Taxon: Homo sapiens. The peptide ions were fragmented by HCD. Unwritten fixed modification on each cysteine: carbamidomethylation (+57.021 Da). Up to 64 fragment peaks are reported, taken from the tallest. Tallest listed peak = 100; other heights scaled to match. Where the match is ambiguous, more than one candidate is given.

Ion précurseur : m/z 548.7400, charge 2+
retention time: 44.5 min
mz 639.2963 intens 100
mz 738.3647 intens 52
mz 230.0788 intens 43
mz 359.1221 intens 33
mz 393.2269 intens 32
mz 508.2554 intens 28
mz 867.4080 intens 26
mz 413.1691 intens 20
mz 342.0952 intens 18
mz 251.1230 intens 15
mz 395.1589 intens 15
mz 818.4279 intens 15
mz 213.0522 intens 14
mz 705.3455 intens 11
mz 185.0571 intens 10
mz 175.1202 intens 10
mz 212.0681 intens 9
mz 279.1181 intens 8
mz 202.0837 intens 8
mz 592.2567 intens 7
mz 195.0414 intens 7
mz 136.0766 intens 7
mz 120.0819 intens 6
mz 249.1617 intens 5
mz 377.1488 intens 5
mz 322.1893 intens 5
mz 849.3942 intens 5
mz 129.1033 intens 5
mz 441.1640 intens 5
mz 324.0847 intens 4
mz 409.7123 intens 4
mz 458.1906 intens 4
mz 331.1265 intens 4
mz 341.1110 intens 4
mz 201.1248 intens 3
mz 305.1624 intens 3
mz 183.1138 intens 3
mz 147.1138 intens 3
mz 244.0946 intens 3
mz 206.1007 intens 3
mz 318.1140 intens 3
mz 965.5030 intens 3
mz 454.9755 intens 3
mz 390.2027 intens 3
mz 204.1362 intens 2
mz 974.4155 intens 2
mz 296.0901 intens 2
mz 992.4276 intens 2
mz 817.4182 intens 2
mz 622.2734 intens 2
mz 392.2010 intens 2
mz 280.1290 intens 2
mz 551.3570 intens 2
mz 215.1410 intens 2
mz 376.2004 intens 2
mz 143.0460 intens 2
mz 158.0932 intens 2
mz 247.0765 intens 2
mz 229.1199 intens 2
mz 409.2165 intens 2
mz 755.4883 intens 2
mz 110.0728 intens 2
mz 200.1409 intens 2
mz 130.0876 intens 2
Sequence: DNEVMDAFR
Confidence in the match: 99%
Lower-ranked matches: none close
Mods: none
Formula: C45H69N13O17S
Calculated mass: 1095.4655 Da
Intensity explained: 70%
Protein: Transcriptional adapter 3 (TADA3, O75528)
Residues: 388-396
Precursor neutral mass: 1095.465 Da
Order not shown by the fragments: D1-N2
Assignments:
mz 639.2963 intens 100 y5
mz 738.3647 intens 52 y6
mz 230.0788 intens 43 b2
mz 359.1221 intens 33 b3
mz 393.2269 intens 32 y3
mz 508.2554 intens 28 y4
mz 867.4080 intens 26 y7
mz 413.1691 intens 20 unknown
mz 342.0952 intens 18 b3-NH3
mz 251.1230 intens 15 unknown
mz 395.1589 intens 15 unknown
mz 818.4279 intens 15 unknown
mz 213.0522 intens 14 b2-NH3
mz 705.3455 intens 11 unknown
mz 185.0571 intens 10 unknown
mz 175.1202 intens 10 y1
mz 212.0681 intens 9 b2-H2O
mz 279.1181 intens 8 unknown
mz 202.0837 intens 8 a2
mz 592.2567 intens 7 unknown
mz 195.0414 intens 7 unknown
mz 136.0766 intens 7 unknown
mz 120.0819 intens 6 imm. F
mz 249.1617 intens 5 unknown
mz 377.1488 intens 5 unknown
mz 322.1893 intens 5 y2
mz 849.3942 intens 5 y7-H2O
mz 129.1033 intens 5 unknown
mz 441.1640 intens 5 b4-NH3
mz 324.0847 intens 4 unknown
mz 409.7123 intens 4 unknown
mz 458.1906 intens 4 b4
mz 331.1265 intens 4 a3
mz 341.1110 intens 4 b3-H2O
mz 201.1248 intens 3 internal EV-CO
mz 305.1624 intens 3 y2-NH3
mz 183.1138 intens 3 unknown
mz 147.1138 intens 3 unknown
mz 244.0946 intens 3 internal NE
mz 206.1007 intens 3 unknown
mz 318.1140 intens 3 internal MDA
mz 965.5030 intens 3 unknown
mz 454.9755 intens 3 unknown
mz 390.2027 intens 3 unknown
mz 204.1362 intens 2 unknown
mz 974.4155 intens 2 unknown
mz 296.0901 intens 2 unknown
mz 992.4276 intens 2 unknown
mz 817.4182 intens 2 unknown
mz 622.2734 intens 2 y5-NH3
mz 392.2010 intens 2 unknown
mz 280.1290 intens 2 unknown
mz 551.3570 intens 2 unknown
mz 215.1410 intens 2 unknown
mz 376.2004 intens 2 y3-NH3
mz 143.0460 intens 2 unknown
mz 158.0932 intens 2 y1-NH3
mz 247.0765 intens 2 internal MD
mz 229.1199 intens 2 internal EV
mz 409.2165 intens 2 unknown
mz 755.4883 intens 2 unknown
mz 110.0728 intens 2 unknown
mz 200.1409 intens 2 unknown
mz 130.0876 intens 2 unknown